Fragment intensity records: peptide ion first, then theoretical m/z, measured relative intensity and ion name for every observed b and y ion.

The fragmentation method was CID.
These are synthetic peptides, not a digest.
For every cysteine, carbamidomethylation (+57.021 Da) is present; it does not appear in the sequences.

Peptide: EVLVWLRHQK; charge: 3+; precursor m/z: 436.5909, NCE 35
138.089 1 y2^2
147.113 3 y1
206.619 1 y3^2
229.118 2 b2
275.171 3 y2
284.669 3 y4^2
341.211 28 y5^2
342.202 1 b3
412.230 4 y3
434.251 100 y6^2
483.785 77 y7^2
517.301 1 b8^2
540.327 56 y8^2
568.331 3 y4
581.330 6 b9^2
589.861 2 y9^2
627.350 1 b5
681.415 1 y5
740.434 2 b6
896.535 1 b7

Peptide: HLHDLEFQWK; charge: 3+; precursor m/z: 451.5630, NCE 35
147.113 4 y1
167.100 1 y2^2
194.608 11 b3^2
231.129 3 y3^2
251.150 11 b2
252.122 72 b4^2
304.663 11 y4^2
308.664 67 b5^2
333.192 17 y2
369.184 2 y5^2
373.185 100 b6^2
388.209 11 b3
425.727 6 y6^2
446.719 1 b7^2
461.251 8 y3
483.240 3 y7^2
503.236 77 b4
510.749 14 b8^2
551.769 1 y8^2
603.788 5 b9^2
608.311 100 y9^2
608.319 100 y4
616.320 14 b5
737.362 82 y5
745.363 13 b6
850.446 13 y6
892.431 2 b7
965.473 3 y7
1020.490 4 b8

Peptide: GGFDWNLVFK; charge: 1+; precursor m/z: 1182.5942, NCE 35
506.334 12 y4
563.225 6 b5
620.377 10 y5
677.268 26 b6
790.352 36 b7
806.456 99 y6
889.420 100 b8
921.483 6 y7
1036.489 68 b9
1068.551 11 y8

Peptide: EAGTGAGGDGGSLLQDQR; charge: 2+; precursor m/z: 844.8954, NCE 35
258.108 2 b3
303.178 53 y2
359.156 3 b4
416.178 2 b5
418.204 33 y3
487.215 8 b6
487.257 8 y9^2
544.236 2 b7
546.263 89 y4
573.281 5 y11^2
601.258 7 b8
637.310 6 y13^2
659.347 75 y5
665.821 24 y14^2
716.285 51 b9
716.345 51 y15^2
744.856 85 y16^2
772.431 32 y6
773.306 14 b10
780.374 9 y17^2
830.328 6 b11
859.463 19 y7
916.485 37 y8
917.360 19 b12
973.506 60 y9
1030.444 10 b13
1088.533 64 y10
1143.528 11 b14
1145.555 44 y11
1202.576 100 y12
1271.586 11 b15
1273.613 18 y13
1330.635 22 y14
1386.613 25 b16
1431.682 1 y15
1488.704 1 y16
1514.672 4 b17

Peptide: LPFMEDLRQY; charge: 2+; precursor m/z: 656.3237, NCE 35
211.144 4 b2
310.140 2 y2
358.213 7 b3
412.201 1 y6^2
466.241 13 y3
477.721 1 y7^2
489.253 4 b4
501.758 3 b8^2
551.255 5 y8^2
565.787 22 b9^2
579.325 40 y4
599.782 100 y9^2
618.296 5 b5
694.352 19 y5
733.323 22 b6
823.394 36 y6
846.407 2 b7
954.435 32 y7
1002.508 9 b8
1101.503 27 y8
1130.566 2 b9
1198.556 4 y9

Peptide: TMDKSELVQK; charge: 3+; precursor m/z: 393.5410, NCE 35
138.089 1 y2^2
147.113 3 y1
233.095 9 b2
238.612 1 b4^2
244.166 4 y4^2
275.171 2 y2
282.128 1 b5^2
346.650 4 b6^2
348.122 1 b3
352.203 2 y6^2
374.240 16 y3
403.192 2 b7^2
416.250 6 y7^2
452.726 2 b8^2
473.764 100 y8^2
476.217 4 b4
487.324 6 y4
516.755 4 b9^2
539.284 40 y9^2
563.249 1 b5
616.366 2 y5
692.292 2 b6
703.398 4 y6
805.376 1 b7
831.493 1 y7
904.444 1 b8
946.520 1 y8